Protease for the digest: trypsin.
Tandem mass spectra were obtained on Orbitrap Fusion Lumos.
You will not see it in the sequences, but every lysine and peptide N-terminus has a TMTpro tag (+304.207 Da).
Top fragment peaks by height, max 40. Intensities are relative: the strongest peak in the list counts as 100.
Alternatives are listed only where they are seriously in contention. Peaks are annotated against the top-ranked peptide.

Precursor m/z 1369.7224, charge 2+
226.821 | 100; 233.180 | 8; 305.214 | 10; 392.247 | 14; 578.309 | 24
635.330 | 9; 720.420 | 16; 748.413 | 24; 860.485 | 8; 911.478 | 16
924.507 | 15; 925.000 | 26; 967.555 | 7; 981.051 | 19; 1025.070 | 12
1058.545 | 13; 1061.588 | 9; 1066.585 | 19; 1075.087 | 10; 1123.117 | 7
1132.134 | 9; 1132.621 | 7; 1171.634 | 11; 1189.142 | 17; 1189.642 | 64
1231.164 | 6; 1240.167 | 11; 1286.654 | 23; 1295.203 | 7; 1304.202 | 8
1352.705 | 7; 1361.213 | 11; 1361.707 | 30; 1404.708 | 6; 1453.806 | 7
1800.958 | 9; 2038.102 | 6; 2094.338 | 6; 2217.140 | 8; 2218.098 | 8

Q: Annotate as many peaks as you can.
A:
b1 392.25
b3 578.31
b4 635.33
b5 748.41
b6 911.48
b7 1058.55
b8 1171.63
b9 1286.65
b11++ 924.51
b12++ 981.05
b14++ 1075.09
b16++ 1189.14
b14-NH3++ 1066.59
b15-NH3++ 1123.12
b17-NH3++ 1231.16
a5 720.42
p-NH3++ 1361.21
cleaved tag 305.21
b11++ 13C 925.00
p-NH3++ 13C 1361.71

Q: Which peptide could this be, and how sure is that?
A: SGEGLYFIDKELSTLDTQN
ID confidence: confident, 99%
Could also be: none

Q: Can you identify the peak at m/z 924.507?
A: Assignment for m/z 924.507: b11++, i.e. the first 11 residues (SGEGLYFIDKE), charge 2+.

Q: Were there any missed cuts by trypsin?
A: 1 found, after K10.

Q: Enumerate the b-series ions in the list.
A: b1, b3, b4, b5, b6, b7, b8, b9, b11, b12, b14 and b16.

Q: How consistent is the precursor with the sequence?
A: Computed m/z 1369.7226, giving -0.2 ppm error.